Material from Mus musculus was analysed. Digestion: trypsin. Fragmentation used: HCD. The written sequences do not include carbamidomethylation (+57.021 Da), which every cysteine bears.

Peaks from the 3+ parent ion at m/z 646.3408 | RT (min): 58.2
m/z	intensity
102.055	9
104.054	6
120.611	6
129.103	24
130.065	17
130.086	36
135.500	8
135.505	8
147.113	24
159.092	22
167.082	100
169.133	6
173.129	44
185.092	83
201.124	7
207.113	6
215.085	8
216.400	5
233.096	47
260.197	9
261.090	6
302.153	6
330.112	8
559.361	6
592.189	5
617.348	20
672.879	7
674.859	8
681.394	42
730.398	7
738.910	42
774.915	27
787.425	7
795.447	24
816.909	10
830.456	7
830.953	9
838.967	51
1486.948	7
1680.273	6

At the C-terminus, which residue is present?
K = lysine.

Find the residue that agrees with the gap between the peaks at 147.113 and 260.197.
Observed difference: 113.084. Matching residue: leucine or isoleucine (L/I). Residue mass: 113.084.

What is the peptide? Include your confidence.
EMSIDQARYQRWLIK [0.99]

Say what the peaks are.
y1 at 147.113, y2 at 260.197, y4 at 559.361, y10²⁺ at 681.394, y11²⁺ at 738.910, y12²⁺ at 795.447, y13²⁺ at 838.967, b2 at 261.090, y1-H2O at 129.103, y1-NH3 at 130.086, y10-NH3²⁺ at 672.879, y11-NH3²⁺ at 730.398, y13-NH3²⁺ at 830.456, b3-H2O at 330.112, a1 at 102.055, a2 at 233.096, internal SI-CO at 173.129, internal SI at 201.124, immonium M at 104.054, immonium W at 159.092, y13-NH3²⁺+i at 830.953

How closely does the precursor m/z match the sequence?
The deviation from the calculated m/z of 646.3402 is +0.9 ppm.

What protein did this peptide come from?
Solute carrier family 12 member 2 (Slc12a2, P55012), residues 827 to 841.

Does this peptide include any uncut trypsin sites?
Missed after R8 and R11; count 2.

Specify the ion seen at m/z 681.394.
m/z: 681.394 | Ion: y10²⁺ | Description: the last 10 residues (QARYQRWLIK), charge 2+